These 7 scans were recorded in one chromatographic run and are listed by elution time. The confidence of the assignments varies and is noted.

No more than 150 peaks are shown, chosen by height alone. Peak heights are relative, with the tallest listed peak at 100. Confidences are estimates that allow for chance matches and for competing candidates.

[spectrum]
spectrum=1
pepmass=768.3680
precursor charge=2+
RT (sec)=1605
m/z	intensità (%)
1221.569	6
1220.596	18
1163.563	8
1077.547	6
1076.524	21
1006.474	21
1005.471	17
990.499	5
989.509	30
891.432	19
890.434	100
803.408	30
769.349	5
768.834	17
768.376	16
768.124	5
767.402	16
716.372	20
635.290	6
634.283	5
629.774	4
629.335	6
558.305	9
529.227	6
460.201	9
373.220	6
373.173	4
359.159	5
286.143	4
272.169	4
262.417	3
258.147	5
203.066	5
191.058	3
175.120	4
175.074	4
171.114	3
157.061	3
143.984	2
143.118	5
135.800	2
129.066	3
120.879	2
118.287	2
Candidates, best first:
- SDLGSSVSSSAGQTPR (confident)
Modifications: none
Matched intensity: 70%
Residues the ladder does not order: S1-D2, G12-Q13
Explained peaks:
- 129.066: AG internal
- 143.118: LG-28 internal
- 171.114: LG internal
- 175.074: a2
- 175.120: y1
- 203.066: b2
- 258.147: LGS internal
- 272.169: y2
- 373.173: b4
- 373.220: y3
- 460.201: b5
- 529.227: b6-18
- 558.305: y5
- 629.335: y6
- 716.372: y7
- 768.376: prec^2
- 803.408: y8
- 890.434: y9
- 891.432: y9 13C
- 989.509: y10
- 1076.524: y11
- 1163.563: y12
- 1220.596: y13

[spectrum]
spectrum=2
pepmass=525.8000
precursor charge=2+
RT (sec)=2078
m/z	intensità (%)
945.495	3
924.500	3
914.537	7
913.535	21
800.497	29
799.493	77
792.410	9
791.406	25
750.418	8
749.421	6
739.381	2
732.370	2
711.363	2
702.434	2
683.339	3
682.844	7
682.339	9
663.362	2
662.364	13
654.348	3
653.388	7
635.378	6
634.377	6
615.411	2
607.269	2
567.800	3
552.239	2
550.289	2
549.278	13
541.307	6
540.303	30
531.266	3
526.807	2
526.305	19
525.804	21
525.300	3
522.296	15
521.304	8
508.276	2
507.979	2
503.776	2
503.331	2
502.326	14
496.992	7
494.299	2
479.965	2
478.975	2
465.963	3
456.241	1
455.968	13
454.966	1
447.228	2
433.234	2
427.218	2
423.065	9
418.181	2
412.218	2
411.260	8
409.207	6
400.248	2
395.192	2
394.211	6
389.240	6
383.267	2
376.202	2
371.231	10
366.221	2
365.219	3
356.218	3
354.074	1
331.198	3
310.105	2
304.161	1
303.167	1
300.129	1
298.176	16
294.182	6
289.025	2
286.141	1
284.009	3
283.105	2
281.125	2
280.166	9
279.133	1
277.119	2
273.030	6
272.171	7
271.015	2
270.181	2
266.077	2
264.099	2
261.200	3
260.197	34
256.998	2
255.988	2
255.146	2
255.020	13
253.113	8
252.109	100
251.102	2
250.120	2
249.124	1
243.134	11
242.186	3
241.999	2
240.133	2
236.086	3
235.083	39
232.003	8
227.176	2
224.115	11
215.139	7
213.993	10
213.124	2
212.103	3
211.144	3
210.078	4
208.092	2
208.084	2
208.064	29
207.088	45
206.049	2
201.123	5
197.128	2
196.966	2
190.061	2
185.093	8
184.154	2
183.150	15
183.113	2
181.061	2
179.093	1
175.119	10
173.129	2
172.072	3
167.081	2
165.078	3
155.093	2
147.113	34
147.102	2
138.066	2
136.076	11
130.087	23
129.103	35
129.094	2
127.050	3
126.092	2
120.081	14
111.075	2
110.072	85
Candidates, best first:
- HNPSILEIK (confident)
Modifications: none
Matched intensity: 65%
Residues the ladder does not order: none
Explained peaks:
- 110.072: imm(H)
- 111.075: imm(H) 13C
- 129.103: y1-18
- 130.087: y1-17
- 147.113: y1
- 167.081: PS-18 internal
- 173.129: SI-28 internal
- 183.113: SI-18 internal
- 185.093: PS internal
- 201.123: SI internal
- 212.103: NP internal
- 215.139: LE-28 internal
- 224.115: a2
- 227.176: IL internal
- 235.083: b2-17
- 236.086: b2-17 13C
- 242.186: y2-18
- 243.134: LE internal
- 252.109: b2
- 253.113: b2 13C
- 260.197: y2
- 261.200: y2 13C
- 280.166: PSI-18 internal
- 298.176: PSI internal
- 356.218: ILE internal
- 371.231: y3-18
- 389.240: y3
- 400.248: y7^2
- 411.260: PSIL internal
- 412.218: NPSI internal
- 418.181: b4-18
- 502.326: y4
- 503.331: y4 13C
- 525.804: prec^2
- 526.305: prec^2 13C
- 526.807: prec^2 13C2
- 531.266: b5-18
- 540.303: PSILE internal
- 541.307: PSILE internal 13C
- 549.278: b5
- 615.411: y5
- 653.388: PSILEI internal
- 662.364: b6
- 663.362: b6 13C
- 702.434: y6
- 791.406: b7
- 792.410: b7 13C
- 799.493: y7
- 800.497: y7 13C
- 913.535: y8
- 914.537: y8 13C

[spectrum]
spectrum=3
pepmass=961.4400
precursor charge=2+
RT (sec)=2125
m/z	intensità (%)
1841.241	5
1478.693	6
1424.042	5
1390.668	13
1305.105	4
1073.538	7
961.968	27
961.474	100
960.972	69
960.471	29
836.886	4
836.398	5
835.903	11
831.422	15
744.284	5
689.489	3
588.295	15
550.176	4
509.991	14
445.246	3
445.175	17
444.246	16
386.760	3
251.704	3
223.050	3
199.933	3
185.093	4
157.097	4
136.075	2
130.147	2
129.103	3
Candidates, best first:
- SPMESTQ(deam)SLEGSVGSPAEK (probable)
Modifications: deamidation on Q7
Matched intensity: 25%
Residues the ladder does not order: S1-P2, M3-E4, T6-S8, L9-E10, G11-V13, G14-S15, P16-K19
Explained peaks:
- 129.103: y1-18
- 157.097: a2
- 185.093: b2
- 444.246: y4
- 445.175: b4
- 445.246: y4 13C
- 588.295: y6
- 744.284: b7-18
- 831.422: y9
- 1073.538: y11
- 1390.668: y14

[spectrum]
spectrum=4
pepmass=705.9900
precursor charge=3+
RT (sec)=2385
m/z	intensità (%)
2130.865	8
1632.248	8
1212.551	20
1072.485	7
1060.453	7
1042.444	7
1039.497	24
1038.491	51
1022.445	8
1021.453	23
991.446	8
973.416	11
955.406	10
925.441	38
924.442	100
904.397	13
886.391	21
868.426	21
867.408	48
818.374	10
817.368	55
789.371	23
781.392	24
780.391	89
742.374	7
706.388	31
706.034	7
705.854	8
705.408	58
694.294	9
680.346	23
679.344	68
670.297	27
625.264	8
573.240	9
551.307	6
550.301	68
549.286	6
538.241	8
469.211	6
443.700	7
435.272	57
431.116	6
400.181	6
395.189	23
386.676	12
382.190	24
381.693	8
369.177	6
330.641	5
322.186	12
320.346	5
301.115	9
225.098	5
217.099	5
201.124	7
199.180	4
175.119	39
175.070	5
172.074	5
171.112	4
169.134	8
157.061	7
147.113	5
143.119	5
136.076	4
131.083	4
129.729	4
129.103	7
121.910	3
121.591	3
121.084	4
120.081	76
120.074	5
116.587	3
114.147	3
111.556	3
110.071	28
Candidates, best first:
- LMHSSNFSSSNGSTEDLFR (probable)
Modifications: none
Matched intensity: 75%
Residues the ladder does not order: L1-H3, S4-N6
Explained peaks:
- 110.071: imm(H)
- 120.081: imm(F)
- 121.084: imm(F) 13C
- 157.061: SS-18 internal
- 172.074: NG internal
- 175.070: SS internal
- 175.119: y1
- 225.098: HS internal
- 322.186: y2
- 381.693: y6-18^2
- 382.190: b3
- 400.181: b7-18^2
- 435.272: y3
- 443.700: b8-18^2
- 538.241: b5-18
- 550.301: y4
- 551.307: y4 13C
- 625.264: b12^2
- 670.297: b6
- 679.344: y5
- 680.346: y5 13C
- 780.391: y6
- 781.392: y6 13C
- 789.371: a7
- 817.368: b7
- 818.374: b7 13C
- 867.408: y7
- 886.391: b8-18
- 904.397: b8
- 924.442: y8
- 925.441: y8 13C
- 973.416: b9-18
- 991.446: b9
- 1021.453: y9-17
- 1038.491: y9
- 1039.497: y9 13C
- 1060.453: b10-18
- 1212.551: y11

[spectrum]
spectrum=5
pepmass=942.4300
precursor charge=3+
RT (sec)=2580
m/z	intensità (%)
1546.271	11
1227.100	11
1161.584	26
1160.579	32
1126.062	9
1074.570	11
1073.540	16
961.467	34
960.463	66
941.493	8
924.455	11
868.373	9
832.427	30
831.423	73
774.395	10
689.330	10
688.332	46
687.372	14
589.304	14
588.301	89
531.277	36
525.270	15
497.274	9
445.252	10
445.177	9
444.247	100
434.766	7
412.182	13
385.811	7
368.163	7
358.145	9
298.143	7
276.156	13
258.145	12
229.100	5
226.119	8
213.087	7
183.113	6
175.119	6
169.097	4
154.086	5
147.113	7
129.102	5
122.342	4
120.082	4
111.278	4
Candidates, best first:
- GPQELYTDSPMESTQ(deam)SLEGSVGSPAEK (possible)
- GPQELYTDSPMESTQSLEGSVGSPAEK isolated at M+1 (possible)
Explained peaks for the leading candidate:
- 129.102: y1-18
- 147.113: y1
- 169.097: PA internal
- 226.119: PQ internal
- 229.100: PM internal
- 258.145: y2-18
- 276.156: y2
- 358.145: PME internal
- 412.182: b4
- 444.247: y4
- 445.177: SPME internal
- 445.252: y4 13C
- 497.274: a5
- 525.270: b5
- 531.277: y5
- 588.301: y6
- 589.304: y6 13C
- 687.372: y7
- 688.332: b6
- 689.330: b6 13C
- 774.395: y8
- 831.423: y9
- 832.427: y9 13C
- 960.463: y10
- 961.467: y10 13C
- 1073.540: y11
- 1160.579: y12
- 1161.584: y12 13C

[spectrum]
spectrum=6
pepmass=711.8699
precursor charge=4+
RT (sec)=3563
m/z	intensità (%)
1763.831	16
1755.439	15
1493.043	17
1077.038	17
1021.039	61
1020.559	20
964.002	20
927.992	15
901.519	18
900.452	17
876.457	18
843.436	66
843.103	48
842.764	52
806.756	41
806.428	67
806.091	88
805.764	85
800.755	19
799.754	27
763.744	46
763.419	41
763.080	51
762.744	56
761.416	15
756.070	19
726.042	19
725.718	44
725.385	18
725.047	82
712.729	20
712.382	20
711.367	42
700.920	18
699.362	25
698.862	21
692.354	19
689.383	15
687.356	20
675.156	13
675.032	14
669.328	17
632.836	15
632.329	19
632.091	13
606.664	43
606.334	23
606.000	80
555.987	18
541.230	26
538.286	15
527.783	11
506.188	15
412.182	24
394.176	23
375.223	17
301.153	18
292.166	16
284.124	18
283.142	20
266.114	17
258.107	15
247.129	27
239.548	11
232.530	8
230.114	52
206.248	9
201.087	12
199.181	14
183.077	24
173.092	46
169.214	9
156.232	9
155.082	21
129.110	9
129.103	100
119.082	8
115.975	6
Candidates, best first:
- EATQELIEDLRKELEHLQMYKLD (probable)
Modifications: none
Matched intensity: 46%
Residues the ladder does not order: E1-A2, T3-Q4, E8-D9, L10-Q18, L22-D23
Explained peaks:
- 173.092: a2
- 183.077: b2-18
- 201.087: b2
- 247.129: y2
- 283.142: ATQ-18 internal
- 284.124: b3-18
- 301.153: ATQ internal
- 375.223: y3
- 412.182: b4-18
- 538.286: y4
- 541.230: b5-18
- 606.000: y14^3
- 606.334: y14^3 13C
- 606.664: y14^3 13C2
- 669.328: y5
- 687.356: y16^3
- 725.047: y17^3
- 725.385: y17^3 13C
- 725.718: y17^3 13C2
- 762.744: y18^3
- 763.080: y18^3 13C
- 763.419: y18^3 13C2
- 805.764: y19^3
- 806.091: y19^3 13C
- 806.428: y19^3 13C2
- 806.756: y19^3 13C3

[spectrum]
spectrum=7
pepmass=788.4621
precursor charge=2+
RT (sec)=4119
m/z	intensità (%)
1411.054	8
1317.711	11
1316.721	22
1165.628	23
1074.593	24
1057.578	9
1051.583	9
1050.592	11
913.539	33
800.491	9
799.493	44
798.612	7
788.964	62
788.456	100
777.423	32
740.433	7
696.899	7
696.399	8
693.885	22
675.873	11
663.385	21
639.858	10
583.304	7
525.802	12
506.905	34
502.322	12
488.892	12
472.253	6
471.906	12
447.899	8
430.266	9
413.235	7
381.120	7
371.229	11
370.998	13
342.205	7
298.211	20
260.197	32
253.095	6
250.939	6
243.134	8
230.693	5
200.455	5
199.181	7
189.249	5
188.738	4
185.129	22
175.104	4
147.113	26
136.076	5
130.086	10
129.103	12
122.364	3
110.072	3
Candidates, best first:
- LAILDHNPSILEIK (confident)
Modifications: none
Matched intensity: 73%
Residues the ladder does not order: L1-A2, P8-I10, L11-E12
Explained peaks:
- 110.072: imm(H)
- 129.103: y1-18
- 130.086: y1-17
- 147.113: y1
- 185.129: b2
- 243.134: LE internal
- 253.095: DH internal
- 260.197: y2
- 298.211: b3
- 342.205: ILD internal
- 371.229: y3-18
- 472.253: b9-18^2
- 502.322: y4
- 525.802: y9^2
- 639.858: y11^2
- 663.385: b6
- 696.399: y12^2
- 696.899: y12^2 13C
- 777.423: b7
- 788.456: prec^2
- 788.964: prec^2 13C
- 799.493: y7
- 800.491: y7 13C
- 913.539: y8
- 1050.592: y9
- 1057.578: b10-17
- 1074.593: b10
- 1165.628: y10
- 1316.721: b12

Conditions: Source organism: Homo sapiens. The method of fragmentation was HCD.